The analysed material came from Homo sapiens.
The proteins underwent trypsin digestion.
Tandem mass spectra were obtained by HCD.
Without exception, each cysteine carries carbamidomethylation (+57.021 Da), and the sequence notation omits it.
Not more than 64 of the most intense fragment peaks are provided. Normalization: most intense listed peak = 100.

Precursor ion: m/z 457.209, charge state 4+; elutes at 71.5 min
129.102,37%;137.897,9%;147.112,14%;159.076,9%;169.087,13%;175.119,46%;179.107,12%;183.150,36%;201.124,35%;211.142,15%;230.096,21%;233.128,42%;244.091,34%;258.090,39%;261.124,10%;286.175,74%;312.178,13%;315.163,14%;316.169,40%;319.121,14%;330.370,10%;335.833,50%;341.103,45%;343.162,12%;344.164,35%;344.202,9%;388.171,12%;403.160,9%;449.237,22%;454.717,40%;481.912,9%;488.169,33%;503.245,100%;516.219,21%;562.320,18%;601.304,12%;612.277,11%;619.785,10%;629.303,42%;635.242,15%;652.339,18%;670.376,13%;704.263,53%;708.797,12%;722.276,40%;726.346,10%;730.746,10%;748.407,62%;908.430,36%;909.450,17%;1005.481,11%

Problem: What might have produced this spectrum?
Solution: (+43.01)-CHFFSVPCWLHHR (secure)

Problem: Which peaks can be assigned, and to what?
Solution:
  175.119 y1
  230.096 PC-CO internal
  258.090 PC internal
  312.178 y2
  335.833 y7^3
  341.103 b2
  449.237 y3
  454.717 y6^2
  488.169 b3
  503.245 y7^2
  562.320 y4
  635.242 b4
  704.263 b5-H2O
  722.276 b5
  748.407 y5
  908.430 y6
  1005.481 y7

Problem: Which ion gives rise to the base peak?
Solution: Ion y7^2 is the peak at m/z 503.245: the last 7 residues (PCWLHHR), charge 2+.

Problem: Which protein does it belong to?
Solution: Napsin-A (NAPSA, O96009), residues 109 to 121.

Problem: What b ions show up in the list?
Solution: b2, b3, b4 and b5.

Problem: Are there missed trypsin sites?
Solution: It has none.